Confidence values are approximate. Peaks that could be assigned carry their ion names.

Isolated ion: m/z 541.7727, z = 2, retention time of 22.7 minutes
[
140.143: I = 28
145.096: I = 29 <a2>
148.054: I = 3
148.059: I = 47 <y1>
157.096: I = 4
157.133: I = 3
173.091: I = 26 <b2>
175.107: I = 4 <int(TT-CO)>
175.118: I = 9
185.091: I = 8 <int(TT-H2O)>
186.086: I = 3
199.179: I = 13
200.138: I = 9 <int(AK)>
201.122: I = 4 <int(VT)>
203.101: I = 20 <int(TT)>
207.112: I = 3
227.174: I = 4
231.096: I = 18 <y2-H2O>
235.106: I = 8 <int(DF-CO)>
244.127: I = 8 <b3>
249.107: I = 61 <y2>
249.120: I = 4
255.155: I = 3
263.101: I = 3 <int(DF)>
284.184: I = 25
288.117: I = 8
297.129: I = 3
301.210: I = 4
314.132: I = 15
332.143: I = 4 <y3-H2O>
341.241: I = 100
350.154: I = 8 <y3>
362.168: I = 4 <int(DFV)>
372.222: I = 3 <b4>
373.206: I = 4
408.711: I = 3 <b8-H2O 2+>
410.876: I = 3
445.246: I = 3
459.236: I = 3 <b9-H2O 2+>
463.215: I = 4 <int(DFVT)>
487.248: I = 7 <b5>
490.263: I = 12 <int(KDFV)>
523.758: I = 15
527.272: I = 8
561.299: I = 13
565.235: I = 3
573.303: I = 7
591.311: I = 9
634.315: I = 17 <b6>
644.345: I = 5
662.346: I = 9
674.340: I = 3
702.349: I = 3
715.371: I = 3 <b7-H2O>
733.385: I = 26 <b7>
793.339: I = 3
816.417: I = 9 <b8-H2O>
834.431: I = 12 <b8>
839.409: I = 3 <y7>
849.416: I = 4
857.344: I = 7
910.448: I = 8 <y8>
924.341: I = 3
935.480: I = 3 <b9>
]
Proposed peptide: TAAKDFVTTE (0.99)
Mods: none | Elemental formula: C47H75N11O18 | Error: +1.6 ppm | Intensity explained: 53% | Cleavages seen: 8 of 9 | Observed mass: 1081.531 Da | Termini: one end was not made by the enzyme | Order taken from the database: T1-A2

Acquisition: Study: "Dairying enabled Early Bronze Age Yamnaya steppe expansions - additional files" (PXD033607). Protein digestion was performed with trypsin. Instrument = Q Exactive HF; fragmentation = HCD.